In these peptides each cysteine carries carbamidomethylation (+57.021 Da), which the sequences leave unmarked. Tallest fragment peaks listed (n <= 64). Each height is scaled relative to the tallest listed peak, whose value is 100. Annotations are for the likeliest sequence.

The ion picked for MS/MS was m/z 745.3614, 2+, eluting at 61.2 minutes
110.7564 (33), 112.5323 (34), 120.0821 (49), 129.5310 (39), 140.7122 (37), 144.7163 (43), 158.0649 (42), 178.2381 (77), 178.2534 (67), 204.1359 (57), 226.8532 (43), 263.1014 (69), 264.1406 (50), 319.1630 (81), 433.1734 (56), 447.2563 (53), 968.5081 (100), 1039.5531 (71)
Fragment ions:
120.0821: Imm-F
204.1359: y2
263.1014: b2
319.1630: y3
433.1734: b4-18
447.2563: y4
968.5081: y9
1039.5531: y10
Match: FDSTASSTFVKN(+0.98)GK 90%
Modified residues: deamidation on N12
Intensity explained: 54%
Bond coverage: 6 of 13
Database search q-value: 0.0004
Taxon: Caenorhabditis elegans
Observed mass: 1488.708 Da
Stretches of unproven order: F1-D2, S3-T4, S6-V10, G13-K14

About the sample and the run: The sample originates from Caenorhabditis elegans. The sample: material: whole body; genotype: wild type; treatment: Pseudomonas lurida MYb11; time: 12 h post L4 (young adult); medium: peptone-free medium plates. Cleaved with trypsin. Instrument used: Orbitrap Fusion Lumos. Fragmentation used: HCD.